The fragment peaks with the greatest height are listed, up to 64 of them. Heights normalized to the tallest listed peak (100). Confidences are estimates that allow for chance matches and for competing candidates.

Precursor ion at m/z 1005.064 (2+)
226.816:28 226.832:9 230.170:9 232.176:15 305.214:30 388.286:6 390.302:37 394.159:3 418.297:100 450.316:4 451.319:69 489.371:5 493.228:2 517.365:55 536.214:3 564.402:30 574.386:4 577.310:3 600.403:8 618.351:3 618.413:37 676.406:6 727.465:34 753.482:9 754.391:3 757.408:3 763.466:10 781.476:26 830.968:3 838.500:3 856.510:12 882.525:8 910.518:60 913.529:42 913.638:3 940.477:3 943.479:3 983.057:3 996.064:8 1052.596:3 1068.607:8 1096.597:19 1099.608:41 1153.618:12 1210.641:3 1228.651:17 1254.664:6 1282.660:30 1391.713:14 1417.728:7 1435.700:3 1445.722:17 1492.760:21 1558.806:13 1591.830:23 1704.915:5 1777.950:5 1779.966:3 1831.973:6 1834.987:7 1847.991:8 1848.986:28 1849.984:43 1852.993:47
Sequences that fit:
- [+304.2071]-IVTYEWGEYLK[+304.2071]: 99%
Modified residues: a TMTpro tag on the N-terminus and a TMTpro tag on K11 | Calculated mass: 2008.1167 Da | Matched intensity: 76% | Bond coverage: 10 of 10 | Measured neutral mass: 2008.113 Da | Order not shown by the fragments: none
Annotation: 305.21 cleaved tag | 390.30 a1+ | 394.16 TYE internal | 418.30 b1+ | 451.32 y1+ | 489.37 a2+ | 493.23 VTYE internal | 517.37 b2+ | 536.21 YEWG internal | 564.40 y2+ | 600.40 b3-H2O+ | 618.41 b3+ | 727.47 y3+ | 753.48 a4+ | 763.47 b4-H2O+ | 781.48 b4+ | 838.50 y4-H2O+ | 856.51 y4+ | 882.53 a5+ | 910.52 b5+ | 913.53 y5+ | 996.06 parent-H2O++ | 1068.61 a6+ | 1096.60 b6+ | 1099.61 y6+ | 1153.62 b7+ | 1210.64 y7-H2O+ | 1228.65 y7+ | 1254.66 a8+ | 1282.66 b8+ | 1391.71 y8+ | 1417.73 a9+ | 1445.72 b9+ | 1492.76 y9+ | 1558.81 b10+ | 1591.83 y10+

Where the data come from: The protease used was trypsin. For these measurements the instrument was Orbitrap Fusion Lumos.